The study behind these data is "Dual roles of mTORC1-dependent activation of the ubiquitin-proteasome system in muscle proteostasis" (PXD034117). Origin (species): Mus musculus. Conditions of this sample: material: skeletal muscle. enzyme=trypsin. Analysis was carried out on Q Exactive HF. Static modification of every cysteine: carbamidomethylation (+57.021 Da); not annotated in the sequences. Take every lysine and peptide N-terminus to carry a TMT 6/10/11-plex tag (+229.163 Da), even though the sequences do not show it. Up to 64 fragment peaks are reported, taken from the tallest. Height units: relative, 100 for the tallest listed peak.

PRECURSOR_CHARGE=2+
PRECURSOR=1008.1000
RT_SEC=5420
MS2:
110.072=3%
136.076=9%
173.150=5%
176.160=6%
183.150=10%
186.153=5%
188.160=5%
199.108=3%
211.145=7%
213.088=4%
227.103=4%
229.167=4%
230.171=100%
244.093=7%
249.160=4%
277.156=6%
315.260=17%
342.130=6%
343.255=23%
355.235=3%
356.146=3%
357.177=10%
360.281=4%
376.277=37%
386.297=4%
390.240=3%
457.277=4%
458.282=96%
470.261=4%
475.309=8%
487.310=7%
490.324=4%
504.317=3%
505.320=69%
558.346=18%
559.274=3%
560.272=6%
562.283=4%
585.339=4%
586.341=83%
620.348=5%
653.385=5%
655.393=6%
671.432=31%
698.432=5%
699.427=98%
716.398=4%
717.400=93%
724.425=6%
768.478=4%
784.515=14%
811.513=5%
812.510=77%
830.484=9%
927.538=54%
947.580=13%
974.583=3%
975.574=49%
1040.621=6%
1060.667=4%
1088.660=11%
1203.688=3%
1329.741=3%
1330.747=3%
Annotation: 376.277 is y1; 505.320 is y2; 620.348 is y3; 717.400 is y4; 830.484 is y5; 927.538 is y6; 1040.621 is y7; 1203.688 is y8; 343.255 is b1; 458.282 is b2; 586.341 is b3; 699.427 is b4; 812.510 is b5; 975.574 is b6; 1088.660 is b7; 487.310 is y2-H2O; 315.260 is a1; 558.346 is a3; 671.432 is a4; 784.515 is a5; 947.580 is a6; 1060.667 is a7; 183.150 is IP-CO internal; 211.145 is IP internal; 213.088 is PD internal; 244.093 is DQ internal; 249.160 is IY-CO internal; 277.156 is IY internal; 342.130 is PDE internal; 355.235 is QLI internal; 357.177 is DQL internal; 390.240 is LIY internal; 470.261 is DQLI internal; 136.076 is imm. Y; 230.171 is cleaved tag
Sequence: LDQLIYIPLPDEK
Match confidence: 99%
Alternative assignments: none
Intensity explained: 89%
Taxon: Mus musculus
Stretches of unproven order: none